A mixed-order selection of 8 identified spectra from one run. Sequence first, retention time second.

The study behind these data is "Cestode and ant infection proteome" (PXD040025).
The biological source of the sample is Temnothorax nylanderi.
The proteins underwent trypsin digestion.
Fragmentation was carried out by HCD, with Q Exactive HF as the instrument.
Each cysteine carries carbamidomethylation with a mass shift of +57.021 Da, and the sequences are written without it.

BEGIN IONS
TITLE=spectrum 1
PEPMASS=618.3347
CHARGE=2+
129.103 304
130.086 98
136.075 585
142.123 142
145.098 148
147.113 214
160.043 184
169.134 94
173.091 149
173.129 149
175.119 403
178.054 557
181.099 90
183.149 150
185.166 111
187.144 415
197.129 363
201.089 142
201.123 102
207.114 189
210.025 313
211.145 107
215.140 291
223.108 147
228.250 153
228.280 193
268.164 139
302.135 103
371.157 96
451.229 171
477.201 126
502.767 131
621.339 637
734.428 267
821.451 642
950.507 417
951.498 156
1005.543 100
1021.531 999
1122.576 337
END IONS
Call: ITAESIGLFER
Reliability: confident
Peak identities:
mz,ion
175.119,y1
451.229,y3
621.339,y5
734.428,y6
821.451,y7
950.507,y8
1021.531,y9
1122.576,y10
215.140,b2
197.129,b2-H2O
268.164,b3-H2O
187.144,a2
145.098,int(TA-CO)
173.091,int(TA)
173.129,int(SI-CO)
201.089,int(AE)
201.123,int(SI)
302.135,int(TAE)
Recorded at 83.1 min

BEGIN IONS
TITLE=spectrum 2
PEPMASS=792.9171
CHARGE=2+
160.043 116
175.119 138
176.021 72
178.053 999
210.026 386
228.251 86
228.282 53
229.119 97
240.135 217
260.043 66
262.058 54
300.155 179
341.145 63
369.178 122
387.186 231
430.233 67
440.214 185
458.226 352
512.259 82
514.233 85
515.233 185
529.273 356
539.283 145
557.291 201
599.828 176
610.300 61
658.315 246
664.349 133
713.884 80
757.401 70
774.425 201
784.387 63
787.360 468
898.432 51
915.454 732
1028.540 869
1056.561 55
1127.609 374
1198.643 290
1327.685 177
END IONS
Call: ASVEAVIKEEPQER
Reliability: confident
Peak identities:
mz,ion
175.119,y1
529.273,y4
658.315,y5
787.360,y6
915.454,y7
1028.540,y8
1127.609,y9
1198.643,y10
599.828,y10²⁺
1327.685,y11
664.349,y11²⁺
713.884,y12²⁺
757.401,y13²⁺
387.186,b4
458.226,b5
557.291,b6
1056.561,b10
898.432,y7-NH3
240.135,b3-H2O
369.178,b4-H2O
440.214,b5-H2O
539.283,b6-H2O
430.233,a5
229.119,int(VE)
300.155,int(VEA)
Recorded at 48.0 min

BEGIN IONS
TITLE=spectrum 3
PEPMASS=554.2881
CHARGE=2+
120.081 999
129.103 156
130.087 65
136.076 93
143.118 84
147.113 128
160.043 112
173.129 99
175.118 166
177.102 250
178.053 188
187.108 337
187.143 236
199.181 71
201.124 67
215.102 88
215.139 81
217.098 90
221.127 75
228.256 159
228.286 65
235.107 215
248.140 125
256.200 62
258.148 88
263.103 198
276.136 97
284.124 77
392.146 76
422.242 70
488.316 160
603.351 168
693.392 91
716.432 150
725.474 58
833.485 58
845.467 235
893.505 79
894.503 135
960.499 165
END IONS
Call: FDELDSLIR
Reliability: confident
Peak identities:
mz,ion
175.118,y1
488.316,y4
603.351,y5
716.432,y6
845.467,y7
960.499,y8
263.103,b2
392.146,b3
235.107,a2
173.129,int(SL-CO)
201.124,int(SL)
120.081,imm. F
Recorded at 87.7 min

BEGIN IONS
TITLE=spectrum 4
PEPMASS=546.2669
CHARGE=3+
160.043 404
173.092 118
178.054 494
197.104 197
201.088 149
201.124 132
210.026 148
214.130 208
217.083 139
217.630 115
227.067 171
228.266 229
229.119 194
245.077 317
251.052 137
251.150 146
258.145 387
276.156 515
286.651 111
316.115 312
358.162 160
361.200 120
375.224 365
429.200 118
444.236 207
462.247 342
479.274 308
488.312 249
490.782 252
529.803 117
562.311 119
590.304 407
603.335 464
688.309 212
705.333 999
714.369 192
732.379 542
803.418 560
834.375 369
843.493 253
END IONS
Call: GRFTQDEAEDLVEK
Reliability: confident
Peak identities:
mz,ion
276.156,y2
375.224,y3
488.312,y4
603.335,y5
732.379,y6
803.418,y7
214.130,b2
361.200,b3
462.247,b4
590.304,b5
705.333,b6
834.375,b7
258.145,y2-H2O
714.369,y6-H2O
197.104,b2-NH3
444.236,b4-H2O
286.651,b5-H2O²⁺
688.309,b6-NH3
562.311,a5
173.092,int(EA-CO)
201.088,int(EA)
201.124,int(DL-CO)
217.083,int(DE-CO)
227.067,int(DE-H2O)
229.119,int(DL)
245.077,int(DE)
316.115,int(DEA)
358.162,int(EDL)
429.200,int(AEDL)
Recorded at 51.8 min

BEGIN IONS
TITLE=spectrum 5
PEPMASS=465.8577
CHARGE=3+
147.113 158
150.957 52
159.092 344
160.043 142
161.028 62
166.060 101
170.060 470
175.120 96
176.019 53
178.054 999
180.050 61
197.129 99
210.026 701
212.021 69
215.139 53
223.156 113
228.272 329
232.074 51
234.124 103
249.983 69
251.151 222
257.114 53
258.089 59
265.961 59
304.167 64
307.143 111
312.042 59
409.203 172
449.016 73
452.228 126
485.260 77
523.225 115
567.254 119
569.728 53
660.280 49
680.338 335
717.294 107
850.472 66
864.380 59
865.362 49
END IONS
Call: WACNFGHSECK
Reliability: confident
Peak identities:
mz,ion
147.113,y1
307.143,y2
523.225,y4
660.280,y5
717.294,y6
864.380,y7
569.728,y9²⁺
159.092,imm. W
Recorded at 36.1 min

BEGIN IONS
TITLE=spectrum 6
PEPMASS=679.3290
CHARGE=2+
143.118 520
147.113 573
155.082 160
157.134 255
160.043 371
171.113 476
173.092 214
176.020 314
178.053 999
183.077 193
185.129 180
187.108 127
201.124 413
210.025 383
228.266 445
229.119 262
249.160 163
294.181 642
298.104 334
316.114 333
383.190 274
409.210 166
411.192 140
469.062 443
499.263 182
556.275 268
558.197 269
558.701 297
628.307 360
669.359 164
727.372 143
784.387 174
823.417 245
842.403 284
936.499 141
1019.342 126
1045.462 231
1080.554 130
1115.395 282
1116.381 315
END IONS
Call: IAQNM(ox)DIFDFK
Reliability: confident
Peak identities:
mz,ion
147.113,y1
294.181,y2
409.210,y3
556.275,y4
669.359,y5
784.387,y6
1045.462,y8
185.129,b2
157.134,a2
Recorded at 82.3 min

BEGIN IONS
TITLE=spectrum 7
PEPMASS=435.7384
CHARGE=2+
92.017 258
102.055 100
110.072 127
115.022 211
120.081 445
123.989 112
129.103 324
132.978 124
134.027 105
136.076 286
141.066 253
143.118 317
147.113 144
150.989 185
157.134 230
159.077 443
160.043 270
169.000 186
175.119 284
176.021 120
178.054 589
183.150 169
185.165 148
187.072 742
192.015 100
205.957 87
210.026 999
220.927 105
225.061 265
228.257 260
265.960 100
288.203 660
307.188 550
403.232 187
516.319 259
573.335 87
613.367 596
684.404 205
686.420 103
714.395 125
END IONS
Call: GEAPLDLR
Reliability: confident
Peak identities:
mz,ion
175.119,y1
288.203,y2
403.232,y3
516.319,y4
613.367,y5
307.188,y5²⁺
684.404,y6
187.072,b2
159.077,a2
102.055,imm. E
Recorded at 52.0 min

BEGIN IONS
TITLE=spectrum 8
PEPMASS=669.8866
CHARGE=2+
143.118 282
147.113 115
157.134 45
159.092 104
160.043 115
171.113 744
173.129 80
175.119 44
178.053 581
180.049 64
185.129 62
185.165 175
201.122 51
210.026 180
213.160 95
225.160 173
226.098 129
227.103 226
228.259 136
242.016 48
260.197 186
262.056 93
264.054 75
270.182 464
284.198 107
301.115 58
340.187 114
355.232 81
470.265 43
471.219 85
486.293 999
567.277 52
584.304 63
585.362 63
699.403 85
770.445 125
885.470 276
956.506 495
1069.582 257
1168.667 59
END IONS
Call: VAVLADANVPEIK
Reliability: confident
Peak identities:
mz,ion
147.113,y1
260.197,y2
486.293,y4
585.362,y5
699.403,y6
770.445,y7
885.470,y8
956.506,y9
1069.582,y10
1168.667,y11
171.113,b2
270.182,b3
143.118,a2
157.134,int(LA-CO)
185.129,int(LA)
185.165,int(VL-CO)
213.160,int(VL)
227.103,int(PE)
284.198,int(AVL)
301.115,int(DAN)
340.187,int(PEI)
355.232,int(AVLA)
Recorded at 79.2 min